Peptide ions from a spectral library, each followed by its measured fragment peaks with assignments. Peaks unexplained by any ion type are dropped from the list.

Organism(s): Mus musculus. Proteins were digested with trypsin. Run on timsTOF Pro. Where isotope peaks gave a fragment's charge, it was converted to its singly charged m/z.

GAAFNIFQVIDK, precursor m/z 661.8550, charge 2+
```text
262.135;17 y2
276.131;7 FQ internal
375.217;25 y3
444.178;16 b5-NH3
474.288;15 y4
574.296;17 b6
585.324;7 y5-NH3
602.345;25 y5
652.848;5 p-H2O++
721.365;10 b7
749.414;100 y6
831.429;5 b8-H2O
862.503;41 y7
976.543;79 y8
1106.584;6 y9-NH3
1123.615;19 y9
```
Certainty: near certain, 99%

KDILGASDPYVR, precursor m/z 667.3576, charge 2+
```text
329.215;6 a3
357.211;9 b3
470.291;12 b4
509.306;25 b5-H2O
517.285;4 y4-NH3
534.301;75 y4
598.357;5 b6
736.368;11 y6
800.415;14 b8
807.392;9 y7
864.421;84 y8
977.500;19 y9
978.504;22 y9 isotope
1060.536;3 b10
1090.584;11 y10
1205.619;14 y11
1333.708;100 p
```
Certainty: near certain, 99%

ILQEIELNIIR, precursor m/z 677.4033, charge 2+
```text
355.236;8 b3
484.276;14 b4
515.328;19 y4
628.410;75 y5
668.889;20 p-NH3++
757.453;100 y6
870.540;84 y7
999.586;64 y8
1109.624;22 y9-H2O
1127.631;20 y9
1240.727;9 y10
```
Certainty: near certain, 99%